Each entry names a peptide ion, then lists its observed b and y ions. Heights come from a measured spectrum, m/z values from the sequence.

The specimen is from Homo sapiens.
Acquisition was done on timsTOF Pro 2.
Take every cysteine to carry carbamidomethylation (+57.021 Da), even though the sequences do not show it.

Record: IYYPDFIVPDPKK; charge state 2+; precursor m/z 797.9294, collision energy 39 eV
(277.155; 87) "b2"
(372.261; 46) "y3"
(487.287; 71) "y4"
(584.340; 41) "y5"
(683.409; 63) "y6"
(796.493; 100) "y7"
(799.366; 37) "b6"
(912.450; 95) "b7"
(943.561; 31) "y8"
(1011.519; 33) "b8"
(1058.588; 39) "y9"
(1155.641; 67) "y10"
(1318.704; 17) "y11"

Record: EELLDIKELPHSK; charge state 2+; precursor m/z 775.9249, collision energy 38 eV
(259.092; 64) "b2"
(372.177; 64) "b3"
(468.257; 86) "y4"
(581.341; 33) "y5"
(600.288; 51) "b5"
(710.383; 69) "y6"
(713.372; 100) "b6"
(838.478; 38) "y7"
(951.562; 49) "y8"
(970.509; 76) "b8"
(1066.589; 39) "y9"
(1083.593; 56) "b9"
(1179.673; 45) "y10"
(1180.646; 6) "b10"

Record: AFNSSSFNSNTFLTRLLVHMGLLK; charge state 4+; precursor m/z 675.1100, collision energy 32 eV
(697.439; 44) "y12²⁺"
(797.470; 30) "y7"
(821.497; 64) "y14²⁺"
(878.519; 40) "y15²⁺"
(922.035; 44) "y16²⁺"
(979.056; 45) "y17²⁺"
(1096.106; 100) "y19²⁺"
(1139.622; 72) "y20²⁺"

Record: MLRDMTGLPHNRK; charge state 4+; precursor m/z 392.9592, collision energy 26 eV
(277.662; 17) "y4²⁺"
(303.214; 43) "y2"
(326.188; 37) "y5²⁺"
(401.233; 20) "b3"
(417.257; 100) "y3"
(461.764; 11) "y8²⁺"
(516.260; 38) "b4"
(554.316; 82) "y4"
(647.300; 34) "b5"
(651.369; 78) "y5"
(764.453; 34) "y6"
(805.370; 30) "b7"
(821.474; 29) "y7"